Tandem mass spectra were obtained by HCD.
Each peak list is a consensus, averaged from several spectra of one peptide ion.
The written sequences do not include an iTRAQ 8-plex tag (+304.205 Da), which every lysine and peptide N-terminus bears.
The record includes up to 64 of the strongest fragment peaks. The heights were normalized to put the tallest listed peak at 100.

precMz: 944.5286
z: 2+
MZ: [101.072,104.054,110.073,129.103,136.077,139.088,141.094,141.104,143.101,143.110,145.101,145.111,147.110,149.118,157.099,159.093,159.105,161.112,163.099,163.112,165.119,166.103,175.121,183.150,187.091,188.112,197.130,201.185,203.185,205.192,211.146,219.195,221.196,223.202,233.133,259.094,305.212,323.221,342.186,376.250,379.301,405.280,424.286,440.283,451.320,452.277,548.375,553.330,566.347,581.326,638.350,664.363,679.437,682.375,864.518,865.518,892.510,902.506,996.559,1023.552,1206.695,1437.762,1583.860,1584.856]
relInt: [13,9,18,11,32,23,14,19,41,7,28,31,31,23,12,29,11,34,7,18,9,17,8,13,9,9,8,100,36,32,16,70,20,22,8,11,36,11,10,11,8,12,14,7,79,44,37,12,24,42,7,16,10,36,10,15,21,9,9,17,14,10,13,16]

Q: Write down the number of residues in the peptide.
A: Residues: 10.

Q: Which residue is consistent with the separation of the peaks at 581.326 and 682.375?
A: The separation is 101.049, consistent with threonine (T) at residue mass 101.048.

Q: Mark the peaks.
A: 451.320 y1 | 566.347 y2 | 679.437 y3 | 865.518 y4 | 996.559 y5 | 1206.695 y7 | 452.277 b1 | 581.326 b2 | 682.375 b3 | 892.510 b5 | 1023.552 b6 | 1437.762 b9 | 664.363 b3-H2O | 424.286 a1 | 553.330 a2 | 864.518 a5 | 342.186 internal PLM | 104.054 M immonium | 159.093 W immonium | 305.212 intact tag

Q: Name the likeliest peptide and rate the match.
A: FETPLMWIDK
Confidence: firm
Close rivals: -

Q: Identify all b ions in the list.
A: b1, b2, b3, b5, b6 and b9.